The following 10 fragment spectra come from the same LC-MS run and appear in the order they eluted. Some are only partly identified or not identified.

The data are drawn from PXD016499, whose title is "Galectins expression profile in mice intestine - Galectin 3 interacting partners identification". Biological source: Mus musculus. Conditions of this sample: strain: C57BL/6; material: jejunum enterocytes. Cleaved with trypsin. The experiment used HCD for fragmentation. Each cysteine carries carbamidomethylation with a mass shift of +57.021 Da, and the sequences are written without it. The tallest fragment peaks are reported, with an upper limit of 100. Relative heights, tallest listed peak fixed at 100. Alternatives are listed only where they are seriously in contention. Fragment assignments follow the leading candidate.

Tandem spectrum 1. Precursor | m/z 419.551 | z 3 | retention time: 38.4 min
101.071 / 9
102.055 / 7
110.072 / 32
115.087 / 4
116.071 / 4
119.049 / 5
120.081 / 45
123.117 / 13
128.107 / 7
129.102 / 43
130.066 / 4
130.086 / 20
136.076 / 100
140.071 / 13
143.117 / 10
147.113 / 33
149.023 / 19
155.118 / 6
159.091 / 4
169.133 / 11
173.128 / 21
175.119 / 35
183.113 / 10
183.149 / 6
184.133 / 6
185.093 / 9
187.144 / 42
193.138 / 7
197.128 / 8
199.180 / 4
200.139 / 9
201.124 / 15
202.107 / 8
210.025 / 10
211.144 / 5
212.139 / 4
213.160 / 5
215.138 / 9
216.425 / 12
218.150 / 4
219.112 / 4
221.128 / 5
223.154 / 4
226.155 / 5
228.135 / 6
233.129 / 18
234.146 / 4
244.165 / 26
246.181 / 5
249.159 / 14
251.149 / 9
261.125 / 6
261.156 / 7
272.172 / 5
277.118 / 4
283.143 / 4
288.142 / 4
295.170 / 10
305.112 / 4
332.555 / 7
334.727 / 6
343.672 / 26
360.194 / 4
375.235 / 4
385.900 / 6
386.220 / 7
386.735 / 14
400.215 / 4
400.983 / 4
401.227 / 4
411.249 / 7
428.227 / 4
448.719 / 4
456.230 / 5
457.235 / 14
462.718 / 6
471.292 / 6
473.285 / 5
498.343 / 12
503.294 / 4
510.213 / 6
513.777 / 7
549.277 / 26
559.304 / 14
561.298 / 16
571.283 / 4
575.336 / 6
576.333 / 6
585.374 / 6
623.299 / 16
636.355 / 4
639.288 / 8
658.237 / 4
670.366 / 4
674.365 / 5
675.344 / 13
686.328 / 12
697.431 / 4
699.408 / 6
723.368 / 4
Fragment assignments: none made
Possible identities: no confident match

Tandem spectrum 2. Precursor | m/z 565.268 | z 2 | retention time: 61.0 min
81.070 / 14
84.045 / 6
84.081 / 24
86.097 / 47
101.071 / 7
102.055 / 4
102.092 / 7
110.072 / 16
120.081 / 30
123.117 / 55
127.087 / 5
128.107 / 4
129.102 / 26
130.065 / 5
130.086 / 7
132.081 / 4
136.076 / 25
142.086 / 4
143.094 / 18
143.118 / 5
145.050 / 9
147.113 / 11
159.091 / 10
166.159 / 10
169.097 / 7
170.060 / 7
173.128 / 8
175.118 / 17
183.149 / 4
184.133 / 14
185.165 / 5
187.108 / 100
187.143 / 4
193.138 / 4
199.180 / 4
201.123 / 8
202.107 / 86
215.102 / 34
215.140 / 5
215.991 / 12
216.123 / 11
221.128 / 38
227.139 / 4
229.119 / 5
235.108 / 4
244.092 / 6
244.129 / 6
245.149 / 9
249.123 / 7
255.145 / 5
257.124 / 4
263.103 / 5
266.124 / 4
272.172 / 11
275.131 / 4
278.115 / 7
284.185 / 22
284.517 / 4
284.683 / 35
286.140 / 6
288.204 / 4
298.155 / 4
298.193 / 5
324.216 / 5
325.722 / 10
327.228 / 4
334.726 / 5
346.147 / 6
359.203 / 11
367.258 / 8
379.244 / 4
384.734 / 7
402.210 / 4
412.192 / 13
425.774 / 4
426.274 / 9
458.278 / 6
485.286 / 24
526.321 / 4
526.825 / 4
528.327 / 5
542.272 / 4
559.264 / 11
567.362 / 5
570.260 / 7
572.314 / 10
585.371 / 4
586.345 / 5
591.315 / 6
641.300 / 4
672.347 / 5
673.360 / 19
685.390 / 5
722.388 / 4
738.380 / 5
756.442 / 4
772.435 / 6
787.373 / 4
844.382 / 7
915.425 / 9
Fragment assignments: 275.13 y2 +QQ; 412.19 y3 +H; 559.26 y4 +F; 672.35 y5 +I; 787.37 y6 +D; 844.38 y7 +G; 915.43 y8 +A; 215.10 b2 +DV; 286.14 b3 +A; 257.12 y2-H2O; 187.11 a2; 244.09 internal AGD; 84.05 imm Q-NH3; 86.10 imm L/I; 101.07 imm Q; 110.07 imm H; 120.08 imm F
Possible identities: {"DVAGDIFHQQ": 0.85}
PTMs: none | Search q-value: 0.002 | Source protein: Glucose-6-phosphate 1-dehydrogenase X (G6pdx, Q00612) | Taxon: Mus musculus | Termini: one end was not made by the enzyme | Stretches of unproven order: D1-V2

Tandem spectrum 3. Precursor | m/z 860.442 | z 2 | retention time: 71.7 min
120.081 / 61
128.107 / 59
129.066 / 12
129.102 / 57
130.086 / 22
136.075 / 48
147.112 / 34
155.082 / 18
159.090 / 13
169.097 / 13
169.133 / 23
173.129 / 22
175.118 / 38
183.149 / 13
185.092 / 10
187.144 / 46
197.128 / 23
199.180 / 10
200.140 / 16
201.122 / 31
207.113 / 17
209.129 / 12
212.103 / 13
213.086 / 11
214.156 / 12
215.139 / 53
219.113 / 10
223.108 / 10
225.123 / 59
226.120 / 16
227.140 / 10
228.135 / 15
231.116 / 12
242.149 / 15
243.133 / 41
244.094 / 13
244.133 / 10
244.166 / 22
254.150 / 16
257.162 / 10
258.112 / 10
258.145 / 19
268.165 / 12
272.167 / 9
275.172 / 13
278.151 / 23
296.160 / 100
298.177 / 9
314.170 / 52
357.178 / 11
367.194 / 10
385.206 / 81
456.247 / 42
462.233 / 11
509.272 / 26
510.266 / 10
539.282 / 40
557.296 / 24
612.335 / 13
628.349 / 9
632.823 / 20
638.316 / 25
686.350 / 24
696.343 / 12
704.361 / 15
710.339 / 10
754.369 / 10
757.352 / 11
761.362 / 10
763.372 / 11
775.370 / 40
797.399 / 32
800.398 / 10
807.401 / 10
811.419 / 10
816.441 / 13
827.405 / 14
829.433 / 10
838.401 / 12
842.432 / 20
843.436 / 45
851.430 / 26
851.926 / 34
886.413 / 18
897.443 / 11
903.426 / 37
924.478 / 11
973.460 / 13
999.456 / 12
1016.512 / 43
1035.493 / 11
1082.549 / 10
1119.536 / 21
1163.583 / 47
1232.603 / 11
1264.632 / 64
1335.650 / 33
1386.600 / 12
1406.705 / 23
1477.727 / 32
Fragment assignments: 147.11 y1 +K; 275.17 y2 +Q; 509.27 y4 +SF; 638.32 y5 +E; 775.37 y6 +H; 903.43 y7 +Q; 1016.51 y8 +I; 1163.58 y9 +F; 1264.63 y10 +T; 632.82 y10^2; 1335.65 y11 +A; 1406.71 y12 +A; 1477.73 y13 +A; 243.13 b2 +(+42.01)-IS; 314.17 b3 +A; 385.21 b4 +A; 456.25 b5 +A; 557.30 b6 +T; 704.36 b7 +F; 1082.55 b10 +IQH; 129.10 y1-H2O; 130.09 y1-NH3; 257.16 y2-H2O; 258.15 y2-NH3; 757.35 y6-H2O; 886.41 y7-NH3; 225.12 b2-H2O; 296.16 b3-H2O; 367.19 b4-H2O; 539.28 b6-H2O; 686.35 b7-H2O; 128.11 a1; 215.14 a2; 851.43 precursor-H2O^2; 851.93 precursor-NH3^2; 214.16 internal IQ-CO; 242.15 internal IQ; 120.08 imm F
Possible identities: {"(+42.01)-ISAAATFIQHESFQK": 0.85}
PTMs: acetylation on the N-terminus | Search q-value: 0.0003 | Source protein: Plakophilin-2 (Pkp2, Q9CQ73) | Taxon: Mus musculus | Stretches of unproven order: I1-S2, S12-F13

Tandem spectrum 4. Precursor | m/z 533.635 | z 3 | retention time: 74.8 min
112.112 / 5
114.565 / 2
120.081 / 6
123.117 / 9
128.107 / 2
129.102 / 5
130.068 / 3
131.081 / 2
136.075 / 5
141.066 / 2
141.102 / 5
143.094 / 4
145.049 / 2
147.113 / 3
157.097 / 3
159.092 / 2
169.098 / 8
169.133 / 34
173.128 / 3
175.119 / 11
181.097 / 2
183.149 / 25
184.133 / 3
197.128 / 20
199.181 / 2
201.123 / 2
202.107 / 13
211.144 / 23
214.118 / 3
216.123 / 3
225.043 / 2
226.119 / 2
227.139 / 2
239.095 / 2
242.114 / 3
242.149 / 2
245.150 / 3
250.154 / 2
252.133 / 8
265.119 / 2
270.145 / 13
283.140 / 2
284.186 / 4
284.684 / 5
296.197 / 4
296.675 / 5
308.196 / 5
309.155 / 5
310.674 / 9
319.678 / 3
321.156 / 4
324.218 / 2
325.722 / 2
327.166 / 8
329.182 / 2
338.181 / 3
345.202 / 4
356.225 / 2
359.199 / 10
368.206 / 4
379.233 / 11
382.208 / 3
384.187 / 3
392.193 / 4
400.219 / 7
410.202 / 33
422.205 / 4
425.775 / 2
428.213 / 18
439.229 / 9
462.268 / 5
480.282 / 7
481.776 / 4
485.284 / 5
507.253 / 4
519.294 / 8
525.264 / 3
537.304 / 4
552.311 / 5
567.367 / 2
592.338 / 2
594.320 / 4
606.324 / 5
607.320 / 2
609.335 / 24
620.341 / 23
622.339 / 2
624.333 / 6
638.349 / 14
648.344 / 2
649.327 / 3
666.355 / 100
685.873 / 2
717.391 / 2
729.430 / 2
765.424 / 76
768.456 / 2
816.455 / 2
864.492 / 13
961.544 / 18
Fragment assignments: 175.12 y1 +R; 338.18 y2 +Y; 439.23 y3 +T; 552.31 y4 +L; 609.34 y5 +G; 666.36 y6 +G; 765.42 y7 +V; 864.49 y8 +V; 961.54 y9 +P; 211.14 b2 +(+26.02)-LA; 308.20 b3 +P; 379.23 b4 +A; 480.28 b5 +T; 537.30 b6 +G; 638.35 b7 +T; 321.16 y2-NH3; 422.21 y3-NH3; 648.34 y6-H2O; 649.33 y6-NH3; 685.87 y14-H2O^2; 462.27 b5-H2O; 519.29 b6-H2O; 620.34 b7-H2O; 717.39 b8-H2O; 816.46 b9-H2O; 112.11 a1; 183.15 a2; 129.10 internal VG-CO; 141.10 internal AP-CO; 157.10 internal VG; 169.10 internal AP; 169.13 internal PV-CO; 197.13 internal PV; 214.12 internal VGG; 252.13 internal PAT-H2O; 265.12 internal TY; 270.15 internal PAT; 296.20 internal PVV; 327.17 internal PATG; 329.18 internal GGLT; 428.21 internal PATGT; 525.26 internal PATGTP; 136.08 imm Y
Possible identities: {"(+26.02)-LAPATGTPVVGGLTYR": 0.85}
PTMs: an acetaldehyde adduct on the N-terminus | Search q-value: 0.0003 | Source protein: Arginase-2, mitochondrial (Arg2, O08691) | Taxon: Mus musculus | Stretches of unproven order: L1-A2

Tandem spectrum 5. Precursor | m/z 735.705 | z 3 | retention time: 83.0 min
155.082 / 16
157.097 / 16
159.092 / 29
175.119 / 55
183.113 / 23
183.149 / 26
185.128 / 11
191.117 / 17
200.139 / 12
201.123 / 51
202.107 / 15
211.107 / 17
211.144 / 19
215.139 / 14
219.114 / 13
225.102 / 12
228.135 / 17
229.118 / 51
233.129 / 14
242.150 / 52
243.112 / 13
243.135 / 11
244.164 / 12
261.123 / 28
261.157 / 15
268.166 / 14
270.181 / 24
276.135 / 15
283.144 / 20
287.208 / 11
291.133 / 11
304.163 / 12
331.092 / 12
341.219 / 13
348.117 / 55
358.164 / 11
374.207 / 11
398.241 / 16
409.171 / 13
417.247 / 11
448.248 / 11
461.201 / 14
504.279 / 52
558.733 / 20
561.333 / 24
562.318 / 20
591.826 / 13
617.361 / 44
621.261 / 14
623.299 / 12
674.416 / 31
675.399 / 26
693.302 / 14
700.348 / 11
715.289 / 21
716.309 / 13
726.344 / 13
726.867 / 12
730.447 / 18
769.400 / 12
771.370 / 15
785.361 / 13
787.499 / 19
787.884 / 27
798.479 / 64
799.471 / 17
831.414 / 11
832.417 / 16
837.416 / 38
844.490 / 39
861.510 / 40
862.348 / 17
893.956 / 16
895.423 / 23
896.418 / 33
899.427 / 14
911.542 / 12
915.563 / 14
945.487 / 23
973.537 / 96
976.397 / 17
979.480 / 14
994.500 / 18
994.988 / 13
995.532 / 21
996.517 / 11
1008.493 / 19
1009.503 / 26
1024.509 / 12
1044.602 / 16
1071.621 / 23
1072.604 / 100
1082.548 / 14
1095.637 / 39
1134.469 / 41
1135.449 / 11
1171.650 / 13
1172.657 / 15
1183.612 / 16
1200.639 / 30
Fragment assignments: none made
Possible identities: no confident match

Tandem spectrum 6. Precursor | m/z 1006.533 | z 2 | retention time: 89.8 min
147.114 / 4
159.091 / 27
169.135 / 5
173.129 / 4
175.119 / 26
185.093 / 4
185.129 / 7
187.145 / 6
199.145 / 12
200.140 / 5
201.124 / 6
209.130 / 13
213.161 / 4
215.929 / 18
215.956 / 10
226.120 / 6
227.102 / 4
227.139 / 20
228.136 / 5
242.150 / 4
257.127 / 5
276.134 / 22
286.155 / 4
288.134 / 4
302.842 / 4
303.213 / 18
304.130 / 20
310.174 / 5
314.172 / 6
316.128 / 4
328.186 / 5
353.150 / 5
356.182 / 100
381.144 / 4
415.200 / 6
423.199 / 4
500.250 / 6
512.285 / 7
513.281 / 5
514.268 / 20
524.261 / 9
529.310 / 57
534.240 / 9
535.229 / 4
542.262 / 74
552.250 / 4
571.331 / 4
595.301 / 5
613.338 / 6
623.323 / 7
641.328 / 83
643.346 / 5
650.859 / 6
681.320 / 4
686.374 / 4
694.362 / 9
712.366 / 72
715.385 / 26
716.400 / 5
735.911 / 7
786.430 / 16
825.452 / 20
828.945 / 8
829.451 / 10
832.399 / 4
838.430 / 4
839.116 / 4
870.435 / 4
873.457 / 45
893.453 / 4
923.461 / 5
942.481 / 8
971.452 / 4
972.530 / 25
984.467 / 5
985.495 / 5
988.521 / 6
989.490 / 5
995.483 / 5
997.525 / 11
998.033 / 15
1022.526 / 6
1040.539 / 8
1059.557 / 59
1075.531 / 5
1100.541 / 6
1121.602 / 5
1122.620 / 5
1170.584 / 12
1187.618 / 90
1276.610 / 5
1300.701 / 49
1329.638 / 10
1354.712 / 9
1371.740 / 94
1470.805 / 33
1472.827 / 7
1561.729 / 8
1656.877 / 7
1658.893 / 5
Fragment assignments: 175.12 y1 +R; 303.21 y2 +K; 529.31 y4 +PE; 715.39 y5 +W; 786.43 y6 +A; 873.46 y7 +S; 972.53 y8 +V; 1059.56 y9 +S; 1187.62 y10 +Q; 1300.70 y11 +I; 650.86 y11^2; 1371.74 y12 +A; 686.37 y12^2; 1470.81 y13 +V; 735.91 y13^2; 1656.88 y14 +W; 828.95 y14^2; 227.14 b2 +(+42.01)-LA; 356.18 b3 +E; 542.26 b4 +W; 641.33 b5 +V; 712.37 b6 +A; 825.45 b7 +I; 1040.54 b9 +QS; 512.29 y4-NH3; 1170.58 y10-NH3; 1354.71 y12-NH3; 209.13 b2-H2O; 623.32 b5-H2O; 694.36 b6-H2O; 1022.53 b9-H2O; 1121.60 b10-H2O; 199.15 a2; 328.19 a3; 514.27 a4; 613.34 a5; 997.53 precursor-H2O^2; 998.03 precursor-NH3^2; 185.13 internal AI; 227.10 internal PE; 242.15 internal IQ; 286.16 internal WV; 288.13 internal EW-CO; 316.13 internal EW; 415.20 internal EWV; 159.09 imm W; 829.45 y14^2 M+1
Possible identities: {"(+42.01)-LAEWVAIQSVSAWPEKR": 0.85}
PTMs: acetylation on the N-terminus | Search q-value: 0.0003 | Source protein: Cytosolic non-specific dipeptidase (Cndp2, Q9D1A2) | Taxon: Mus musculus | Stretches of unproven order: L1-A2, P14-E15

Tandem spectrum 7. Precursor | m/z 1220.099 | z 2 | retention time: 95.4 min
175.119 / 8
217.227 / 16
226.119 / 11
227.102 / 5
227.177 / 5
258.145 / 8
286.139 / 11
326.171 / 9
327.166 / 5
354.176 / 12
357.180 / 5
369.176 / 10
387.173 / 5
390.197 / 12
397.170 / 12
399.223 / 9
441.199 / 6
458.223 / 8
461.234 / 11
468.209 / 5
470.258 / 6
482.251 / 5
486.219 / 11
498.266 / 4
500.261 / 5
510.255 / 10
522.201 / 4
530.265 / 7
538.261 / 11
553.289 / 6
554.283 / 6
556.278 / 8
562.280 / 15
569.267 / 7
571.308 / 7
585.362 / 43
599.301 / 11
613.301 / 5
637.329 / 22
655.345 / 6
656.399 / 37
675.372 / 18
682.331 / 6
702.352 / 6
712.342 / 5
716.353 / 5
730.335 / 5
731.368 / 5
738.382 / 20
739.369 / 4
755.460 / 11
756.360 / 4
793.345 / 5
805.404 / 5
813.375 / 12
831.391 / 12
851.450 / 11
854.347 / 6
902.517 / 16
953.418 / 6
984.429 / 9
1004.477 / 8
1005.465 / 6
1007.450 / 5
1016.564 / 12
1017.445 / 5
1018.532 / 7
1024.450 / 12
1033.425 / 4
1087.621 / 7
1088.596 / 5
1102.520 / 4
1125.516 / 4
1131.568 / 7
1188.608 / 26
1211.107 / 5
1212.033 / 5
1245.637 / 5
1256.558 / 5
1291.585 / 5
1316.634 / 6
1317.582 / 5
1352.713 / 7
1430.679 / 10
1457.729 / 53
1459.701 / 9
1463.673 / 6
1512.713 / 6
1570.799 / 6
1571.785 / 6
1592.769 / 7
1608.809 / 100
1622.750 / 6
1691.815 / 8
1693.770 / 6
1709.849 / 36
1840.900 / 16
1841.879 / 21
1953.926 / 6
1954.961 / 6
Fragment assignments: 585.36 y5; 656.40 y6 +A; 755.46 y7 +V; 902.52 y8 +F; 1016.56 y9 +N; 1087.62 y10 +A; 1608.81 y14; 1709.85 y15 +T; 1840.90 y16 +M; 486.22 b5; 599.30 b6 +L; 730.34 b7 +M; 831.39 b8 +T; 1691.82 y15-H2O; 468.21 b5-H2O; 712.34 b7-H2O; 813.38 b8-H2O; 458.22 a5; 571.31 a6; 702.35 a7; 1211.11 precursor-H2O^2; 286.14 internal N(+0.98)GL; 326.17 internal PEV; 399.22 internal N(+0.98)GLL; 522.20 internal TPCY
Possible identities: {"AEN(+0.98)GLLMTPCYTANFVAPEVLK": 0.85}
PTMs: deamidation on N3 | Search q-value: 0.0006 | Stretches of unproven order: A1-L5, P9-T12, P18-K22

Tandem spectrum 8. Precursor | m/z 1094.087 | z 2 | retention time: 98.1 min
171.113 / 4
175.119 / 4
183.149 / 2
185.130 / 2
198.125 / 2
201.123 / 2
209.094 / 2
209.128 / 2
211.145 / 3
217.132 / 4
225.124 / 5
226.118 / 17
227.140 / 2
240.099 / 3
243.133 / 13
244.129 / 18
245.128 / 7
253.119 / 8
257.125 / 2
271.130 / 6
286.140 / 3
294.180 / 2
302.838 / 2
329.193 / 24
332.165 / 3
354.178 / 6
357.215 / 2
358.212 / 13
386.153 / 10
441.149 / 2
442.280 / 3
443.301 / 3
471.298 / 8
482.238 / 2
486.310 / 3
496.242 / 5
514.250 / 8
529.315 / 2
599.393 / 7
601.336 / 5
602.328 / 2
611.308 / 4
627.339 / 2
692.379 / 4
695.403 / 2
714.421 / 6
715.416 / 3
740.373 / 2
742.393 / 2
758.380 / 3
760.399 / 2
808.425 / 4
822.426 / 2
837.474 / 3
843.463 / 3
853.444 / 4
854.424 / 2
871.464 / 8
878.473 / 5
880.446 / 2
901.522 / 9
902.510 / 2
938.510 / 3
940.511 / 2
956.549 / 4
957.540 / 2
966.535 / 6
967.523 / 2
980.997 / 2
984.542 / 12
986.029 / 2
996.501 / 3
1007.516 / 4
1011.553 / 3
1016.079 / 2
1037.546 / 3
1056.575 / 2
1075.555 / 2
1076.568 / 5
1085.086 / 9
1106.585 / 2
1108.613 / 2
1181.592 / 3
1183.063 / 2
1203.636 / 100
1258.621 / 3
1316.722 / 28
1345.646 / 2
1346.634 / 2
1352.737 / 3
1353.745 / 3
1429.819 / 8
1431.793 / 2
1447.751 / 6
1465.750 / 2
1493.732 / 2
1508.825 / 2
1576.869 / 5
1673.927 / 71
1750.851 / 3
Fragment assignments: 175.12 y1 +R; 329.19 y3 +PG; 442.28 y4 +I; 529.32 y5 +S; 692.38 y6 +Y; 878.47 y8 +SV; 1007.52 y9 +E; 1106.59 y10 +V; 1203.64 y11 +P; 602.33 y11^2; 1316.72 y12 +L; 1429.82 y13 +L; 715.42 y13^2; 1576.87 y14 +F; 1673.93 y15 +P; 837.47 y15^2; 901.52 y16^2 +K; 271.13 b2 +(+42.01)-DL; 386.15 b3 +D; 514.25 b4 +K; 611.31 b5 +P; 758.38 b6 +F; 871.46 b7 +L; 984.54 b8 +L; 253.12 b2-H2O; 496.24 b4-H2O; 740.37 b6-H2O; 853.44 b7-H2O; 854.42 b7-NH3; 966.54 b8-H2O; 967.52 b8-NH3; 243.13 a2; 843.46 a7; 956.55 a8; 1085.09 precursor-H2O^2; 183.15 internal LP-CO; 201.12 internal SI; 211.15 internal LP; 217.13 internal PF-CO; 244.13 internal DK; 245.13 internal PF; 357.22 internal LDK; 358.21 internal PFL; 471.30 internal PFLL; 486.31 internal KPFL
Possible identities: {"(+42.01)-DLDKPFLLPVESVYSIPGR": 0.85}
PTMs: acetylation on the N-terminus | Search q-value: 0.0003 | Source protein: Elongation factor Tu, mitochondrial (Tufm, Q8BFR5) | Taxon: Mus musculus | Stretches of unproven order: D1-L2, S12-V13, P17-G18

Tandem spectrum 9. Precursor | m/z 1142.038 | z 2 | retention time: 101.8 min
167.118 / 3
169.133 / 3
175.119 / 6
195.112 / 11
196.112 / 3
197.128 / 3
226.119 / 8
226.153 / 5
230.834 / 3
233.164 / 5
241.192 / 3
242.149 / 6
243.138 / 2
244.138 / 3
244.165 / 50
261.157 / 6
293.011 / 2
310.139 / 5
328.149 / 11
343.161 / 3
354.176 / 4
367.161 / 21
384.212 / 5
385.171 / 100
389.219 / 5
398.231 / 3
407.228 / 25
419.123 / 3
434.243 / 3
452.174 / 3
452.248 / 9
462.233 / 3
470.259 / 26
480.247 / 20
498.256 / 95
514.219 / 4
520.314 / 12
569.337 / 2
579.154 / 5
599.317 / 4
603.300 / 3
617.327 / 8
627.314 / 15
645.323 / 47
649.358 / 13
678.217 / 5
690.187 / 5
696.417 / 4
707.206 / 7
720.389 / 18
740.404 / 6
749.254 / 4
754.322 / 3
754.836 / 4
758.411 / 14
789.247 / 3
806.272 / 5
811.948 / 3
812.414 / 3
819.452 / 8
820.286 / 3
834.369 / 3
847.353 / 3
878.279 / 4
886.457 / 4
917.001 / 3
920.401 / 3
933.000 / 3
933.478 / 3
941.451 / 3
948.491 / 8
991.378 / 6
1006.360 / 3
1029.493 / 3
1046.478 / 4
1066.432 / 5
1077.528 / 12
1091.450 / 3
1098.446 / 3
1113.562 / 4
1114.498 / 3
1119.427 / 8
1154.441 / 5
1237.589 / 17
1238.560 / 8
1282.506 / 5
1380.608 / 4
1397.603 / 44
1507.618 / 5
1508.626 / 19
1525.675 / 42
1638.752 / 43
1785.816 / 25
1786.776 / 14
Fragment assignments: 244.17 y2 +PK; 407.23 y3 +Y; 520.31 y4 +L; 649.36 y5 +E; 720.39 y6 +A; 819.45 y7 +V; 948.49 y8 +E; 1077.53 y9 +E; 1237.59 y10 +C; 1397.60 y11 +C; 1525.68 y12 +Q; 1638.75 y13 +L; 1785.82 y14 +F; 328.15 b3 +(+42.01)-LGD; 385.17 b4 +G; 498.26 b5 +L; 645.32 b6 +F; 758.41 b7 +L; 886.46 b8 +Q; 1046.48 b9 +C; 226.15 y2-H2O; 389.22 y3-H2O; 1380.61 y11-NH3; 1508.63 y12-NH3; 754.32 y12-H2O^2; 754.84 y12-NH3^2; 941.45 y15-NH3^2; 195.11 b2-H2O; 310.14 b3-H2O; 367.16 b4-H2O; 480.25 b5-H2O; 627.31 b6-H2O; 740.40 b7-H2O; 470.26 a5; 617.33 a6; 233.16 internal LF-CO; 242.15 internal LQ; 261.16 internal LF; 343.16 internal GDGL; 419.12 internal CEE; 579.15 internal CCEE
Possible identities: {"(+42.01)-LGDGLFLQCCEEVAELYPK": 0.75}

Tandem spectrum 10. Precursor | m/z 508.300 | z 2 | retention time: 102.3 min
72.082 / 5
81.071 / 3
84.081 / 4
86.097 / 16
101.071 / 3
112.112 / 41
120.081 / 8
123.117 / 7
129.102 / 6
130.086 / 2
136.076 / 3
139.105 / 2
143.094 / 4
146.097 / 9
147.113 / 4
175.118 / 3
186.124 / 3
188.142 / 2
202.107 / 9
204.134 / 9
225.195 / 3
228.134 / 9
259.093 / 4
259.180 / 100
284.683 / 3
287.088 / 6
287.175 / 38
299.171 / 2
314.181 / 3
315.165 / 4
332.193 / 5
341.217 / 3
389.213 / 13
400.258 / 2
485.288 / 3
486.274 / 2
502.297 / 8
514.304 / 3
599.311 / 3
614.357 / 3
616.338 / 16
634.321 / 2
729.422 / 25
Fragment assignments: 147.11 y1 +K; 204.13 y2 +G; 332.19 y3 +Q; 389.21 y4 +G; 502.30 y5 +L; 616.34 y6 +N; 729.42 y7 +I; 287.18 b2 +(+26.02)-FL; 400.26 b3 +I; 514.30 b4 +N; 129.10 y1-H2O; 130.09 y1-NH3; 186.12 y2-H2O; 314.18 y3-H2O; 315.17 y3-NH3; 599.31 y6-NH3; 146.10 a1; 259.18 a2; 228.13 internal IN; 299.17 internal LGQ; 341.22 internal LIN; 84.08 imm K-NH3; 86.10 imm L/I; 101.07 imm Q; 120.08 imm F
Possible identities: {"(+26.02)-FLINLGQGK": 0.85}
PTMs: an acetaldehyde adduct on the N-terminus | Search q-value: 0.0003 | Source protein: Galectin-2 (Lgals2, Q9CQW5) | Taxon: Mus musculus | Stretches of unproven order: F1-L2